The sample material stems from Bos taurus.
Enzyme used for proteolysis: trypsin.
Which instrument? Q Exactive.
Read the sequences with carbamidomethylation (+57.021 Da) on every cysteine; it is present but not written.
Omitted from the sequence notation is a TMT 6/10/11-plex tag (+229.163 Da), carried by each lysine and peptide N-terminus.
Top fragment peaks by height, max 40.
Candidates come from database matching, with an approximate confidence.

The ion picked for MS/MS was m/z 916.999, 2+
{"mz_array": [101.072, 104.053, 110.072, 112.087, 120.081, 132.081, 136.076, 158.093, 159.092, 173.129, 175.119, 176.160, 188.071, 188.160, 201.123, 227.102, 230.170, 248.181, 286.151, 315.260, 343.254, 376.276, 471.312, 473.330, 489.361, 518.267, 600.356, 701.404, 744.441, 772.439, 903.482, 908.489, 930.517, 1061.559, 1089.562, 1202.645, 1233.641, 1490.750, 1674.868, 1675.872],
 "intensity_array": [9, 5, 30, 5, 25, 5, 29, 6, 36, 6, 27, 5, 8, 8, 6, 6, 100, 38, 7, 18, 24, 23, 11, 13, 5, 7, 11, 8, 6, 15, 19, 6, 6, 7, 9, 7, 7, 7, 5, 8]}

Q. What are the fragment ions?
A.
  230.170 intact tag
  159.092 imm(W)
  175.119 y1
  343.254 b1
  903.482 b6
  315.260 a1
  772.439 b5
  600.356 b3
  471.312 b2
  1089.562 b7
  101.072 imm(Q)
  701.404 b4
  286.151 y2-NH3
  1233.641 y10
  1061.559 y8
  1490.750 y12
  1202.645 b8
  518.267 y4
  158.093 y1-NH3
  930.517 y7
  908.489 precursor-NH3 2+
  744.441 y6
  173.129 int LS-CO
  201.123 int LS
  104.053 imm(M)
  112.087 imm(R-NH3)

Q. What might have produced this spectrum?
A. LQETAMWLLSQQR
Posterior probability: 99%